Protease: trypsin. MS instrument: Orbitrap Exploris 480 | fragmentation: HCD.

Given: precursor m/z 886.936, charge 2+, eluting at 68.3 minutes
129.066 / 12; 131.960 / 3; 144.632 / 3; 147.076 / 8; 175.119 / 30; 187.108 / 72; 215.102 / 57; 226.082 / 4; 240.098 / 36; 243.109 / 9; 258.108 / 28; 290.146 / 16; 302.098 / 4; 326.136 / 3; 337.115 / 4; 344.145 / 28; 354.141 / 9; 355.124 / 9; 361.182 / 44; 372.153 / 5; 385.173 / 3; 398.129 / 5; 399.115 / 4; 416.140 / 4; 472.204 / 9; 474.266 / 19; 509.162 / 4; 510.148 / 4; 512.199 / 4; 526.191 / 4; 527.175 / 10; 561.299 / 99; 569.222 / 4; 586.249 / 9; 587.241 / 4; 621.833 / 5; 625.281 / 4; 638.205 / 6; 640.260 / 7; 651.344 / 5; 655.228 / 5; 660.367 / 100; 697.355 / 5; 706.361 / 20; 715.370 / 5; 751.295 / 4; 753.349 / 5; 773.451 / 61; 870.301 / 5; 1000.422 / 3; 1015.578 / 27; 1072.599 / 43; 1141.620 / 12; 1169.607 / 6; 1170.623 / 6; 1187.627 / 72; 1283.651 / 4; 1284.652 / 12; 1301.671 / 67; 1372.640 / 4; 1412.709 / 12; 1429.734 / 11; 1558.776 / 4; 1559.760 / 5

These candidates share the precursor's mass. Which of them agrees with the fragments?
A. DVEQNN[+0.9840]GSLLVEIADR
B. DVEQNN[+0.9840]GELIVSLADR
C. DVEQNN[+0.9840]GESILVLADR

Answer: B (DVEQNN[+0.9840]GELIVSLADR).

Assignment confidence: 99%
Fragment assignments: 175.119 y1, 187.108 a2, 215.102 b2, 240.098 internal EQ-H2O, 243.109 internal QN, 258.108 internal EQ, 290.146 y2, 302.098 internal N[+0.9840]GE, 326.136 b3-H2O, 344.145 b3, 354.141 internal EQN-H2O, 361.182 y3, 372.153 internal EQN, 416.140 internal NN[+0.9840]GE, 472.204 b4, 474.266 y4, 561.299 y5, 569.222 b5-NH3, 586.249 b5, 651.344 y12 2+, 660.367 y6, 706.361 y13-H2O 2+, 715.370 y13 2+, 773.451 y7, 1000.422 b9, 1015.578 y9, 1072.599 y10, 1169.607 y11-H2O, 1187.627 y11, 1283.651 y12-H2O, 1284.652 y12-NH3, 1301.671 y12, 1429.734 y13, 1558.776 y14